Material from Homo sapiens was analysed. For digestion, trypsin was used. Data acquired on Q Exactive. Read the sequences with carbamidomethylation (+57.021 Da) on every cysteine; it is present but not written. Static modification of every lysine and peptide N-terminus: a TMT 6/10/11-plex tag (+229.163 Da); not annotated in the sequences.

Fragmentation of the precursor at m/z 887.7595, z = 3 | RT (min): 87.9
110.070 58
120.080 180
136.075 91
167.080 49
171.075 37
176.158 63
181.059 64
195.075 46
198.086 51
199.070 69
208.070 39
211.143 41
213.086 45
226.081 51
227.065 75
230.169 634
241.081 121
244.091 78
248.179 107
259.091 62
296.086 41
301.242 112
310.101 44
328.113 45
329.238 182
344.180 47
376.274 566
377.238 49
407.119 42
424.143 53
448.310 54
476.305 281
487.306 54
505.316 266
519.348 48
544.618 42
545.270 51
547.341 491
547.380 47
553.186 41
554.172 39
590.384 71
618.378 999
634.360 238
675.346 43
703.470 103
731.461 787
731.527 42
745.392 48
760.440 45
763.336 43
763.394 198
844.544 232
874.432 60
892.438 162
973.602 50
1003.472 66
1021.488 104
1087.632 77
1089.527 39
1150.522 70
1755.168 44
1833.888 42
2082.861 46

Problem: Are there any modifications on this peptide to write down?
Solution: Yes. What should be reported: phosphorylation on S10.

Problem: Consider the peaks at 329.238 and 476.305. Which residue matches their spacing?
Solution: The step is 147.067; phenylalanine (F) has residue mass 147.068 and matches it.

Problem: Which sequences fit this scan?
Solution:
1) VFAALIQDQS[Phospho]EEEEEEEK - 99%

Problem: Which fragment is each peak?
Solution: immonium F (120.08), intact tag (230.17), int(EE-H2O) (241.08), int(QD) (244.09), int(EE) (259.09), a1 (301.24), b1 (329.24), y1 (376.27), a2 (448.31), b2 (476.31), y2-H2O (487.31), y2 (505.32), a3 (519.35), b3 (547.34), a4 (590.38), b4 (618.38), y3 (634.36), a5 (703.47), b5 (731.46), y4-H2O (745.39), y4 (763.39), b6 (844.54), y5-H2O (874.43), y5 (892.44), y6-H2O (1003.47), y6 (1021.49), b8 (1087.63), y7 (1150.52)

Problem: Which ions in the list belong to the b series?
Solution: b1, b2, b3, b4, b5, b6 and b8.

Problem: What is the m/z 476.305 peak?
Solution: The ion at m/z 476.305 is b2, corresponding to the first 2 residues (VF), charge 1+.

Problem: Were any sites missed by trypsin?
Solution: Zero.